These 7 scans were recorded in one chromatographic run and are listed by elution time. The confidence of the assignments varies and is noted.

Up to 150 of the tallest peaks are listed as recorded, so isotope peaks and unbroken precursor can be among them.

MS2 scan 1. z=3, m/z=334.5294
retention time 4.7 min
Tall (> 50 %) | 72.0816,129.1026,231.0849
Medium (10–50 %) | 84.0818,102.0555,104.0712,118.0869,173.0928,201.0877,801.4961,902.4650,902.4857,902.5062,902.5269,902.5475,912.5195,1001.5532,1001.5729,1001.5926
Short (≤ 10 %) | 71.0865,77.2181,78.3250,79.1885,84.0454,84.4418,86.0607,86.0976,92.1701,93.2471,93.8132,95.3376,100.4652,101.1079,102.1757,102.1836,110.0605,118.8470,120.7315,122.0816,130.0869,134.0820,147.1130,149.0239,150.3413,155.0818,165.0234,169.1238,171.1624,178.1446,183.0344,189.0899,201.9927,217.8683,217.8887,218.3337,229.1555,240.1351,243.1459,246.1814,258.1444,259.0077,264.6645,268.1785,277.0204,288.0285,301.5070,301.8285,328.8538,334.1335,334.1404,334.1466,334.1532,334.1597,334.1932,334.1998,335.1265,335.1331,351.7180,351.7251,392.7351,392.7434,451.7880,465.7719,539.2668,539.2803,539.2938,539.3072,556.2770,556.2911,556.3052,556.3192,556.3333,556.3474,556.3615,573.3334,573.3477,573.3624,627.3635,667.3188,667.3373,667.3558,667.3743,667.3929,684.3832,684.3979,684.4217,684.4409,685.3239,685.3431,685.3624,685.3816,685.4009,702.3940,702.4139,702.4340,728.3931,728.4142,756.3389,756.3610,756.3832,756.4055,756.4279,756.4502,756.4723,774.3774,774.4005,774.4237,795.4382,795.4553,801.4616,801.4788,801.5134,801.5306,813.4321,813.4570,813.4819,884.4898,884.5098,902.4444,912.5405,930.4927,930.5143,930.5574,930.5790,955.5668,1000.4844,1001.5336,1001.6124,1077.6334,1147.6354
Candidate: AEKRAAEKV
Probability: 60%
Not ruled out: AERKAKAEV (5%)
More than one sequence is compatible with the scan.
What each peak is, taking the likeliest candidate: immonium V = 72.0816, immonium E-H2O = 84.0454, immonium K-NH3 = 84.0818, immonium K = 101.1079, immonium E = 102.0555, y1 = 118.0869, a2 = 173.0928, b2 = 201.0877, y2-NH3 = 229.1555, b4(2+) = 243.1459, y2 = 246.1814, precursor-NH3(3+) = 328.8538, y7-NH3(2+) = 392.7351, y8(2+) = 465.7719, b5-NH3 = 539.2938, b5 = 556.3192, b6 = 627.3635, b7 = 756.4055, y7 = 801.4961, b8 = 884.4898, y8-H2O = 912.5195, precursor = 1001.5729

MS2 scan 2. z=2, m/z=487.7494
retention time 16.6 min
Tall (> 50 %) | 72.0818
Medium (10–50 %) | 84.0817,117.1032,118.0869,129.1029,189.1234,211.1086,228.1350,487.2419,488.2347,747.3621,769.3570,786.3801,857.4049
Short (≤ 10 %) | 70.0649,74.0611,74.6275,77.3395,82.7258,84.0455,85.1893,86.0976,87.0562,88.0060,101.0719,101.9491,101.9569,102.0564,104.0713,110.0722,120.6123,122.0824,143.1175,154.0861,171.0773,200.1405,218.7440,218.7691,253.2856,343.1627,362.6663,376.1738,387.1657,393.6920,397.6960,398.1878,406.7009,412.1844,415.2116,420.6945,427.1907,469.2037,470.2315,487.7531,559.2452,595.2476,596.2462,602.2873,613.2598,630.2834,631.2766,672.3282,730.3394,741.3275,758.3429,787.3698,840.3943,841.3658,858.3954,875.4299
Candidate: VQDKGGSNAV
Probability: 90%
Precursor error: +1.4 ppm
Share of listed intensity explained: 57%
Protein's organism: Homo sapiens
Residues the ladder does not order: K4-S7
What each peak is: immonium V = 72.0818, immonium Q-NH3 = 84.0455, immonium K-NH3 = 84.0817, immonium N = 87.0562, immonium Q = 101.0719, y1 = 118.0869, y2 = 189.1234, a2 = 200.1405, b2-NH3 = 211.1086, b2 = 228.1350, b3 = 343.1627, b8(2+) = 393.6920, b9-NH3(2+) = 420.6945, precursor(2+) = 487.7531, b7 = 672.3282, y8-NH3 = 730.3394, y8 = 747.3621, b8-NH3 = 769.3570, b8 = 786.3801, b9-NH3 = 840.3943, b9 = 857.4049, y9-NH3 = 858.3954, y9 = 875.4299

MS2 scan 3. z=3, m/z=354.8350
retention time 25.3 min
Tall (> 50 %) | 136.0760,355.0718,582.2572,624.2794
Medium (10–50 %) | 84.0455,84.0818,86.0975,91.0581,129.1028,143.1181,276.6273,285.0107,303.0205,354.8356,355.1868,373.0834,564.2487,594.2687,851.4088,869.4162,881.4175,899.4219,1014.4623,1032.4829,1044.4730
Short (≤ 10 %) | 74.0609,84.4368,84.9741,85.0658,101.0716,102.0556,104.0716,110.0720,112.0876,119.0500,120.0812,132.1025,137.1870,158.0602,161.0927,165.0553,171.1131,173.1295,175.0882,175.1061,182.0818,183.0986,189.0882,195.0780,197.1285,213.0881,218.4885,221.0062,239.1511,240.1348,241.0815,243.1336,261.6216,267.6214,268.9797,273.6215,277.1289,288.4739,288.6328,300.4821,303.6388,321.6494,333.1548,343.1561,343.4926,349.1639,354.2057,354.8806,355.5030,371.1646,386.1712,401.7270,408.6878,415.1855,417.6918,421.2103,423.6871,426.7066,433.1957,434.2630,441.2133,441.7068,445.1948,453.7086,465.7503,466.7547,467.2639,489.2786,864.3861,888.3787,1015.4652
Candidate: no reliable match

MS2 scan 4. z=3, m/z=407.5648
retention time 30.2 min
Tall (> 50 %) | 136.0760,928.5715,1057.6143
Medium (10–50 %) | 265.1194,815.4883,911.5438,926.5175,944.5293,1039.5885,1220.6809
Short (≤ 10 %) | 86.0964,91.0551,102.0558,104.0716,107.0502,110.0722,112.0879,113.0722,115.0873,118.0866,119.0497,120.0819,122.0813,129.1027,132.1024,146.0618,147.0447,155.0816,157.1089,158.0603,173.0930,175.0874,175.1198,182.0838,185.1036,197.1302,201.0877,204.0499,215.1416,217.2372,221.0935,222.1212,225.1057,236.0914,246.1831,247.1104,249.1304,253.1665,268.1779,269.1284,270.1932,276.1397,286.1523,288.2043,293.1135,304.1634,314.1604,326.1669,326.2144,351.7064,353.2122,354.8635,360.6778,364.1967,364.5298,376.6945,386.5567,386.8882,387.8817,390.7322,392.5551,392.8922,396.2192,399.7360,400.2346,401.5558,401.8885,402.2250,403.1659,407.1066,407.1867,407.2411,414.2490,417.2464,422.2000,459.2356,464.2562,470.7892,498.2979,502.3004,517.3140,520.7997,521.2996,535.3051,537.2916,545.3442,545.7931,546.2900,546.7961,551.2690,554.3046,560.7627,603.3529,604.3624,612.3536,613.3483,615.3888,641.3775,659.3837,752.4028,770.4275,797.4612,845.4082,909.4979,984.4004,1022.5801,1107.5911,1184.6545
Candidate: YELRNKERI
Probability: 98%
Precursor error: +4.3 ppm
Share of listed intensity explained: 66%
Protein's organism: Homo sapiens
Residues the ladder does not order: none
What each peak is: immonium L/I = 86.0964, immonium E = 102.0558, immonium R-NH3 = 112.0879, y1 = 132.1024, immonium Y = 136.0760, a2 = 265.1194, y2-H2O = 270.1932, int ER = 286.1523, y2 = 288.2043, b2 = 293.1135, y8(3+) = 353.2122, y6-NH3(2+) = 399.7360, y6-NH3(2+) iso1 = 400.2346, precursor-NH3(3+) = 401.8885, precursor-NH3(3+) iso1 = 402.2250, int KER = 414.2490, y3 = 417.2464, y8-NH3(2+) = 520.7997, y8-NH3(2+) iso1 = 521.2996, y4 = 545.3442, y5-H2O = 641.3775, y5 = 659.3837, y6 = 815.4883, y7-NH3 = 911.5438, y7 = 928.5715, y8 = 1057.6143, precursor = 1220.6809

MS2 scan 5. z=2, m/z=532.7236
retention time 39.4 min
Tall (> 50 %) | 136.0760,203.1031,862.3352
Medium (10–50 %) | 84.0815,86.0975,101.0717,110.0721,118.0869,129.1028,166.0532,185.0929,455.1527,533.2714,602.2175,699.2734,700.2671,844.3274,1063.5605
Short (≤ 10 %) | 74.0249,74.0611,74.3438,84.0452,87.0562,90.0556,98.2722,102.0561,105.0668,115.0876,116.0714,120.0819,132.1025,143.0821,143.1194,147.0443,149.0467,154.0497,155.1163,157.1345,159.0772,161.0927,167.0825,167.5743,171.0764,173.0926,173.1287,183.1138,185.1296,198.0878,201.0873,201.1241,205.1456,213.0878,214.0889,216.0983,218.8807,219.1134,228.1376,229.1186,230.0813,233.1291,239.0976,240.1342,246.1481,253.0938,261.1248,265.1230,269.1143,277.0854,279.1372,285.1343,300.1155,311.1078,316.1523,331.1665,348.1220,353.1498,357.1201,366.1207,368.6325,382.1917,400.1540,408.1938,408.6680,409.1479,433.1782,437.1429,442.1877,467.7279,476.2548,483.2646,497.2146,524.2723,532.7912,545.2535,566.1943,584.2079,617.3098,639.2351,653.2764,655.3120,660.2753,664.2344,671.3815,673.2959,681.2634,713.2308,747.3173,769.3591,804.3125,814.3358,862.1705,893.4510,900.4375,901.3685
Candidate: YPFHDSDPS
Probability: 95%
Precursor error: +7.5 ppm
Share of listed intensity explained: 52%
Protein's organism: Homo sapiens
Residues the ladder does not order: P8-S9
What each peak is: immonium H = 110.0721, immonium F = 120.0819, immonium Y = 136.0760, y2-H2O = 185.0929, y2 = 203.1031, int DP = 213.0878, int DP iso1 = 214.0889, a2 = 233.1291, int HD = 253.0938, b2 = 261.1248, int FH = 285.1343, y3-H2O = 300.1155, b3 = 408.1938, y8-H2O(2+) = 442.1877, int HDSD = 455.1527, int PFHD = 497.2146, b4 = 545.2535, y6-H2O = 639.2351, b5 = 660.2753, int PFHDSD = 699.2734, b6 = 747.3173, y7 = 804.3125, b7-H2O = 844.3274, b7 = 862.3352, y8 = 901.3685

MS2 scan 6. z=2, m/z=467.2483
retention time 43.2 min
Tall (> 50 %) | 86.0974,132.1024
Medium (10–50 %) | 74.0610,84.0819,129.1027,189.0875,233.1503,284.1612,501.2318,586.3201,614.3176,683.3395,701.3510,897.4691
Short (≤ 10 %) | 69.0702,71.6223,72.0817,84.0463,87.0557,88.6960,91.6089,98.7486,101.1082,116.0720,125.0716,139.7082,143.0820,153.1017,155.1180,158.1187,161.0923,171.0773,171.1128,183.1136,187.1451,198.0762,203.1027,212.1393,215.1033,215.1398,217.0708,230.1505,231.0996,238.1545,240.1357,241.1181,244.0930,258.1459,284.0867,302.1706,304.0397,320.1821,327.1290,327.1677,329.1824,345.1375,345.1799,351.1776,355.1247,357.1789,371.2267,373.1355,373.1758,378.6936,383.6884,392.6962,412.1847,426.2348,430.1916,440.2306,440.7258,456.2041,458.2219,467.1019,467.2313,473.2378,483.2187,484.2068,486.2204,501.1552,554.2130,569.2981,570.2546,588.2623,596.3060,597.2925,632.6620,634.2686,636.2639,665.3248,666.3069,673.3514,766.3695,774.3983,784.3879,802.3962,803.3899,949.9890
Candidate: KEDGAISTI
Probability: 95%
Precursor error: +0.6 ppm
Share of listed intensity explained: 75%
Protein's organism: Homo sapiens
Residues the ladder does not order: K1-E2
What each peak is: immonium T = 74.0610, immonium K-NH3 = 84.0819, immonium L/I = 86.0974, a1 = 101.1082, y1 = 132.1024, int ST-CO = 161.0923, int ST-H2O = 171.0773, int ST = 189.0875, y2-H2O = 215.1398, a2 = 230.1505, y2 = 233.1503, b2-H2O = 240.1357, b2-NH3 = 241.1181, int DGA = 244.0930, b2 = 258.1459, y3-H2O = 302.1706, y3 = 320.1821, int GAIS = 329.1824, a3 = 345.1799, b7(2+) = 351.1776, int DGAI = 357.1789, int EDGA = 373.1355, b3 = 373.1758, b8-H2O(2+) = 392.6962, b4-H2O = 412.1847, b4 = 430.1916, a5 = 473.2378, b5-H2O = 483.2187, b5-NH3 = 484.2068, b5 = 501.2318, a6 = 586.3201, b6-H2O = 596.3060, b6-NH3 = 597.2925, b6 = 614.3176, a7 = 673.3514, b7-H2O = 683.3395, b7 = 701.3510, a8 = 774.3983, b8-H2O = 784.3879, b8 = 802.3962

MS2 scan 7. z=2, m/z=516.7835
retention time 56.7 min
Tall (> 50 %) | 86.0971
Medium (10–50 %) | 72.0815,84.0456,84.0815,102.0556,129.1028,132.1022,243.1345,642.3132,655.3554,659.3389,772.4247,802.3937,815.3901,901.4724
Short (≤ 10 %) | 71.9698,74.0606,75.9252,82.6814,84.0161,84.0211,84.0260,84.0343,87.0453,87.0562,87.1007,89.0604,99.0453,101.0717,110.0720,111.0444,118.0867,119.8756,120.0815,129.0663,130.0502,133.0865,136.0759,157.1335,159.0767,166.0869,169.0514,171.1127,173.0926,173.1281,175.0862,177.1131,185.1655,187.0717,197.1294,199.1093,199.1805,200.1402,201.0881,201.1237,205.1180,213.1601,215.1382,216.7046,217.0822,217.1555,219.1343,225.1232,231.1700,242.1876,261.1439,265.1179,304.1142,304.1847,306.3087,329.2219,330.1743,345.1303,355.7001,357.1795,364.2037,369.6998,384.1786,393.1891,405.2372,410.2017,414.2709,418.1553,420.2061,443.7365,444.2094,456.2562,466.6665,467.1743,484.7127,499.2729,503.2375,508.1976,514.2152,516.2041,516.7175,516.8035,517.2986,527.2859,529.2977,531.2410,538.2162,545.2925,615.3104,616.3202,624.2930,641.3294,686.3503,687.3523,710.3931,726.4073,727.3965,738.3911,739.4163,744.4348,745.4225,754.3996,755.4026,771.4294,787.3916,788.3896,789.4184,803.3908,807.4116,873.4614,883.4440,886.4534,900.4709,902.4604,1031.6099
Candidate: KLSSENIEL
Probability: 90%
Precursor error: +2.5 ppm
Share of listed intensity explained: 52%
Protein's organism: Homo sapiens
Residues the ladder does not order: K1-L2, S4-E5
What each peak is: immonium E-H2O = 84.0456, immonium K-NH3 = 84.0815, immonium L/I = 86.0971, immonium N = 87.0562, immonium L/I iso1 = 87.1007, immonium E = 102.0556, y1 = 132.1022, int LS-CO = 173.1281, int LS = 201.1237, int SE = 217.0822, b2 = 242.1876, y2-H2O = 243.1345, y2 = 261.1439, int SSE = 304.1142, b3 = 329.2219, b6(2+) = 330.1743, int ENI = 357.1795, int SENI = 444.2094, a5 = 517.2986, b5-H2O = 527.2859, b5 = 545.2925, b6-H2O = 641.3294, b6-NH3 = 642.3132, b6 = 659.3389, y6-H2O = 686.3503, y6-H2O iso1 = 687.3523, b7-H2O = 754.3996, b7-H2O iso1 = 755.4026, b7 = 772.4247, b8-H2O = 883.4440, y8-H2O = 886.4534, b8 = 901.4724

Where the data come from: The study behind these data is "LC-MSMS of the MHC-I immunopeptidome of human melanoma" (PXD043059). organism=Homo sapiens. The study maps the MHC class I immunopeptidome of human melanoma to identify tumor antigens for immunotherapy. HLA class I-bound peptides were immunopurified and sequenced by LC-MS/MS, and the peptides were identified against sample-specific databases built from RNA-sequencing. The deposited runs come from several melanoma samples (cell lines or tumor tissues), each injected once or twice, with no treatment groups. Sample conditions: extract: MHC class I immunoprecipitated peptides. Peptides analyzed as is, no protease digest. What were the spectra measured on? orbitrap.